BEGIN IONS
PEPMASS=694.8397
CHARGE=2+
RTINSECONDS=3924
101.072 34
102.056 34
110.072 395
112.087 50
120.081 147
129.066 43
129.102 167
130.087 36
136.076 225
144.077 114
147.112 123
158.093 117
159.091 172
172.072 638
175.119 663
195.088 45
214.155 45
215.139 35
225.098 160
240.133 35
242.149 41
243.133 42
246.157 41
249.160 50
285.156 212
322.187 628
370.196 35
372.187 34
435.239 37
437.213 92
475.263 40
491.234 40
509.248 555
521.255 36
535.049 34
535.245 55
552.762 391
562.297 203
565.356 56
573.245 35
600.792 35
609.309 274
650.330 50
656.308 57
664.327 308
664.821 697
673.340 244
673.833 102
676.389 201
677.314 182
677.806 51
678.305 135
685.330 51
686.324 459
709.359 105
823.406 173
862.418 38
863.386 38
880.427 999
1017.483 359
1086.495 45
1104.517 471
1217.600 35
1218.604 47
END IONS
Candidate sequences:
1. [Carbamyl]-QISHGNFSTQAR - confident
Modifications: carbamylation on the N-terminus | Formula: C57H89N21O20 | Mass error: +4.0 ppm | Explained intensity: 62% | Cleavages seen: 10 of 11 | Organism: Homo sapiens | Neutral mass: 1387.665 Da | Residues whose order the peaks leave open: T9-Q10
Labelled peaks: 101.072 [imm(Q)], 110.072 [imm(H)], 112.087 [imm(R-17)], 120.081 [imm(F)], 144.077 [a1], 158.093 [y1-17], 172.072 [b1], 175.119 [y1], 195.088 [int(HG)], 225.098 [int(SH)], 246.157 [y2], 285.156 [b2], 372.187 [b3], 475.263 [y4], 491.234 [b4-18], 509.248 [b4], 552.762 [y10^2+], 562.297 [y5], 600.792 [y11-17^2+], 609.309 [y11^2+], 686.324 [parent-17^2+], 709.359 [y6], 823.406 [y7], 862.418 [y8-18], 880.427 [y8], 1017.483 [y9], 1086.495 [y10-18], 1104.517 [y10], 1217.600 [y11], 1218.604 [y11 isotope]

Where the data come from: Derived from Homo sapiens. Recorded for this sample: material: cell line; strain: SNU119. Enzyme used for proteolysis: trypsin. How were the ions fragmented? By HCD.